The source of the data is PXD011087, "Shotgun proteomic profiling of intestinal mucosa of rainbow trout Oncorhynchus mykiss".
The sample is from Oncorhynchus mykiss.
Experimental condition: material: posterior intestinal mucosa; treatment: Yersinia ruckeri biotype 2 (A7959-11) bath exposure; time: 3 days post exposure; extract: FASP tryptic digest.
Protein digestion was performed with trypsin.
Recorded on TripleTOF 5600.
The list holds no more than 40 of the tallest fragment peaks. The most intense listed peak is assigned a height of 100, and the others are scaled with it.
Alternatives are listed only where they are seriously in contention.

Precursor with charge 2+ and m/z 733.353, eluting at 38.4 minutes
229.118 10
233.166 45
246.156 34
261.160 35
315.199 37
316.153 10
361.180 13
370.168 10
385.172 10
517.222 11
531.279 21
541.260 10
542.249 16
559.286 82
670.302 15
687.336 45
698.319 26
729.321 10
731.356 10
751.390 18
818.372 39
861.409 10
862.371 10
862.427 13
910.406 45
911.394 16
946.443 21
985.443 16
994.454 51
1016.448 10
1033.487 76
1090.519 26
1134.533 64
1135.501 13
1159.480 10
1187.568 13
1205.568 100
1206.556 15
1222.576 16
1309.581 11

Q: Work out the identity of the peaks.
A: 246.156: y(2) | 361.180: y(3) | 559.286: y(5) | 687.336: y(6) | 818.372: y(7) | 946.443: y(8) | 1033.487: y(9) | 1134.533: y(10) | 1205.568: y(11) | 261.160: b(2) | 542.249: y(5)-17 | 1016.448: y(9)-17 | 1187.568: y(11)-18 | 233.166: a(2) | 385.172: int PTDA

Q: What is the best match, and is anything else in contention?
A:
1) FIATSQMQPTDAR - good, 90%

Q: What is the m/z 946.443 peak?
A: What appears at m/z 946.443 is y(8), namely the last 8 residues (QMQPTDAR), charge 1+.

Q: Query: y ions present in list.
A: y2, y3, y5, y6, y7, y8, y9, y10 and y11.